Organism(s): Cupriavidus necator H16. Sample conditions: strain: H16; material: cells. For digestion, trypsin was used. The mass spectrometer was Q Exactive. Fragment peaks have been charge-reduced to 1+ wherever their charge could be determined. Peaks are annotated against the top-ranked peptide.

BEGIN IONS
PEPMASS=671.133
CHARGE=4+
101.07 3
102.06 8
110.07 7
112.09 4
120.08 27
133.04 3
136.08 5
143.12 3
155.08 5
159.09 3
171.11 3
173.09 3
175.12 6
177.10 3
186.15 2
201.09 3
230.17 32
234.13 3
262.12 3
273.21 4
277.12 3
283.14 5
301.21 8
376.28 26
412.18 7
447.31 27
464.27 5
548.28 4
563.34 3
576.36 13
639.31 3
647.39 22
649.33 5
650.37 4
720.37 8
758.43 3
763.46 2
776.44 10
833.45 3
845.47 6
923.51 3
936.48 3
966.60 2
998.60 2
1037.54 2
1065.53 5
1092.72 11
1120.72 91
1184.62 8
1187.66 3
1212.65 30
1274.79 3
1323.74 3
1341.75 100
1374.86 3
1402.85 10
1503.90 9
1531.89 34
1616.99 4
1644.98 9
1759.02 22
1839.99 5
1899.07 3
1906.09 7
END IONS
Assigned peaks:
- 376.28: y(1)
- 447.31: y(2)
- 576.36: y(3)
- 647.39: y(4)
- 776.44: y(5)
- 923.51: y(6)
- 1037.54: y(7)
- 301.21: b(1)
- 464.27: b(2)
- 563.34: b(3)
- 650.37: b(4)
- 763.46: b(5)
- 1120.72: b(6)
- 1274.79: b(8)
- 1402.85: b(9)
- 1531.89: b(10)
- 1644.98: b(11)
- 1759.02: b(12)
- 1906.09: b(13)
- 758.43: y(5)-18
- 273.21: a(1)
- 1092.72: a(6)
- 1374.86: a(9)
- 1503.90: a(10)
- 1616.99: a(11)
- 155.08: internal-PG
- 173.09: internal-EA-28
- 201.09: internal-EA
- 234.13: internal-NF-28
- 262.12: internal-NF
- 277.12: internal-FE
- 283.14: internal-PGQ
- 412.18: internal-PGQE
- 639.31: internal-PGQEIN
- 101.07: Imm-Q
- 102.06: Imm-E
- 120.08: Imm-F
- 136.08: Imm-Y
- 230.17: tag ion
Rank 1: [+229.1629]-AYVSLK[+229.1629]PGQEINFEAEAK[+229.1629]
Estimated probability: 99%
Formula: C114[13C]12H200N25[15N]3O35
Calculated monoisotopic mass: 2680.5045 Da
Share of listed intensity explained: 67%
Organism: Cupriavidus necator
Observed mass: 2680.503 Da
Order taken from the database: P7-G8